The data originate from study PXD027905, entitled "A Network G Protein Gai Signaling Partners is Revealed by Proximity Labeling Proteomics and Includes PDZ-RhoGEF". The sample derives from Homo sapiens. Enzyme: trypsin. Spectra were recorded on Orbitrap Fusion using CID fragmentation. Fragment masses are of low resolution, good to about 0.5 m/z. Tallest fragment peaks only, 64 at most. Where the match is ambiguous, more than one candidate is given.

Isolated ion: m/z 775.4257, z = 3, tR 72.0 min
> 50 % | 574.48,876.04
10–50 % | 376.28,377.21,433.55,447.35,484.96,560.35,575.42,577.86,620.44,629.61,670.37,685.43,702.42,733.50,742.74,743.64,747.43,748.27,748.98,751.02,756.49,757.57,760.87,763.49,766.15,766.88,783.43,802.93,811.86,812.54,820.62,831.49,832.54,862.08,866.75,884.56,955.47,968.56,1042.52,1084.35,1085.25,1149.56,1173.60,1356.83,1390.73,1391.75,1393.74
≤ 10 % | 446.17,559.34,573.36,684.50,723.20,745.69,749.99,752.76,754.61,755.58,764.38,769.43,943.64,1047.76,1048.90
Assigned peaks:
* 376.28 = y1 +K[+229.1629]
* 574.48 = y3 +PT
* 702.42 = y4 +Q
* 831.49 = y5 +E
* 968.56 = y6 +H
* 484.96 = y6(2+)
* 577.86 = y8(2+) +SV
* 685.43 = y10(2+) +SQ
* 670.37 = b5
* 783.43 = b6 +L
* 884.56 = b7 +T
* 955.47 = b8 +A
* 1042.52 = b9 +S
* 629.61 = b11(2+) +QS
* 1356.83 = b12 +V
* 747.43 = b13(2+) +H
* 811.86 = b14(2+) +E
* 876.04 = b15(2+) +Q
* 620.44 = b11-H2O(2+)
* 802.93 = b14-H2O(2+)
* 769.43 = precursor-H2O(3+)
* 575.42 = y3 isotope
* 832.54 = y5 isotope
Candidate peptides:
1. [+229.1629]-SQGPALTASQSVHEQPTK[+229.1629] (very strong, 99%)
Formula: C94[13C]8H168N26[15N]2O33 | Calculated monoisotopic mass: 2323.2538 Da | Mass error: +0.6 ppm | Intensity explained: 52% | Cleavages seen: 12 of 17 | Residues whose order the peaks leave open: S1-A5, P16-T17